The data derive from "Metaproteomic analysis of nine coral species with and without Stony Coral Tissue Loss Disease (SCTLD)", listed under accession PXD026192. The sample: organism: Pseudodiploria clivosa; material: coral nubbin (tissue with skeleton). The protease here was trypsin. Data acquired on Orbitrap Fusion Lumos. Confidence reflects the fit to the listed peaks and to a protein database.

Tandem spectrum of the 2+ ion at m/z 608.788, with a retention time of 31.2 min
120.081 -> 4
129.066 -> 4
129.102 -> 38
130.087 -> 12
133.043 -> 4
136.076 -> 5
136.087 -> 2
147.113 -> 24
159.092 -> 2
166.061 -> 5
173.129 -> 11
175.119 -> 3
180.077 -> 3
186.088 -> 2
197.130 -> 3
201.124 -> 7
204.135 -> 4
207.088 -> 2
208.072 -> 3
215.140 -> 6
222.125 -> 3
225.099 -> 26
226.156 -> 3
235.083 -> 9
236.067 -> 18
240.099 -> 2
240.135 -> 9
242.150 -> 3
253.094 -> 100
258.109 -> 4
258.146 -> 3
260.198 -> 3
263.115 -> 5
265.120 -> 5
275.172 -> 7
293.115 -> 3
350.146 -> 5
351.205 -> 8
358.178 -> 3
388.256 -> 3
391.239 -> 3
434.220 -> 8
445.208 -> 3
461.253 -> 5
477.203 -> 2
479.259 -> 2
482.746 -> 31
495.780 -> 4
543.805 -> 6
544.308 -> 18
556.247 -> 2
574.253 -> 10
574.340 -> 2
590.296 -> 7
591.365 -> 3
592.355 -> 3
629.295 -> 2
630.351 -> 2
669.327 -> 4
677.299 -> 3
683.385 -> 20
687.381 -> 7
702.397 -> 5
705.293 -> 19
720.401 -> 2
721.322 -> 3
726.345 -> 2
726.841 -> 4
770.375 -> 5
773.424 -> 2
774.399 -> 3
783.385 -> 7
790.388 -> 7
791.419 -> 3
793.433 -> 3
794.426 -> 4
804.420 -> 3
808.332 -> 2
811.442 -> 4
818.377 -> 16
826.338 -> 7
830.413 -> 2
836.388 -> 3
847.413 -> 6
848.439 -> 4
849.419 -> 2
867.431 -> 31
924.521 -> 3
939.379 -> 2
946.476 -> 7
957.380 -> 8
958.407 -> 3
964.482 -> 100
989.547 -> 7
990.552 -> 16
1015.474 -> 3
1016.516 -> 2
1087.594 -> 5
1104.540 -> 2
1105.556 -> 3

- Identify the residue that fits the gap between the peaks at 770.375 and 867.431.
  Between the peaks lies a gap of 97.056, matching proline (P), for which the residue mass is 97.053.

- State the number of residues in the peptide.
  Number of residues: 10.

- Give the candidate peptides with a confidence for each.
  DHPPYSEMIK - firm

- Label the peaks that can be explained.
  129.102 -> y1-18 | 130.087 -> y1-17 | 136.076 -> immonium Y | 147.113 -> y1 | 225.099 -> a2 | 235.083 -> b2-18 | 253.094 -> b2 | 260.198 -> y2 | 350.146 -> b3 | 358.178 -> internal-PPY | 391.239 -> y3 | 434.220 -> y7^2 | 445.208 -> internal-PPYS | 477.203 -> internal-PYSE | 482.746 -> y8^2 | 574.253 -> internal-PPYSE | 705.293 -> internal-PPYSEM | 721.322 -> internal-PYSEMI | 770.375 -> y6 | 808.332 -> b7-18 | 826.338 -> b7 | 849.419 -> y7-18 | 867.431 -> y7 | 946.476 -> y8-18 | 957.380 -> b8 | 964.482 -> y8

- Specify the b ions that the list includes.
  b2, b3, b7 and b8.

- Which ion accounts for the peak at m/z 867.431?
  That's y7 at m/z 867.431, in other words the last 7 residues (PYSEMIK), charge 1+.